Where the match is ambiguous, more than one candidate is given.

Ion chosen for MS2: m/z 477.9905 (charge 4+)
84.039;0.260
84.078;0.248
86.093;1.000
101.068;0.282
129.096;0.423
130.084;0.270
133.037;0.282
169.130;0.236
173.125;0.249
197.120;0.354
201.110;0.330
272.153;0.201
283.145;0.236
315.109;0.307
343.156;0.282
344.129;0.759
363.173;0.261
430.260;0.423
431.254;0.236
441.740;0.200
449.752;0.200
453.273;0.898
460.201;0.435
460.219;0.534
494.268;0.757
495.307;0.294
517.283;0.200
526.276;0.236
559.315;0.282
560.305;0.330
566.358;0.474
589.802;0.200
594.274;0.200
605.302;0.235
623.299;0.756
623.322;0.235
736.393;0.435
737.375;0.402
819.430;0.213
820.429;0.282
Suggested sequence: AGKPVIC(cam)ATQM(ox)LESM(ox)IK
Conf.: 90%
Modifications: carbamidomethylation on C7, oxidation on M11 and oxidation on M15
Formula: C80H141N21O26S3
Monoisotopic mass: 1907.9519 Da
Precursor error: -9.9 ppm
Protein match: Pyruvate kinase PKM (PKM, P14618)
Observed mass: 1907.933 Da
Residues the ladder does not order: A1-I6, C7-T9, Q10-M11, S14-K17
Annotation: 494.268: y4+ | 623.299: y5+ | 566.358: b6+ | 736.393: y6+ | 605.302: y5-H2O+ | 819.430: y7-CH4SO+ | 449.752: b9++

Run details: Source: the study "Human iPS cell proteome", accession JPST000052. Organism: Homo sapiens. Tryptic digest of iPS cell lysate analysed by one-shot nano LC-MS/MS on meter-scale monolithic silica capillary columns with a TripleTOF 5600. Sample conditions: strain: 201B7 (induced pluripotent stem cell line); material: cells. The peptides result from digestion with trypsin. Instrument: TripleTOF 5600.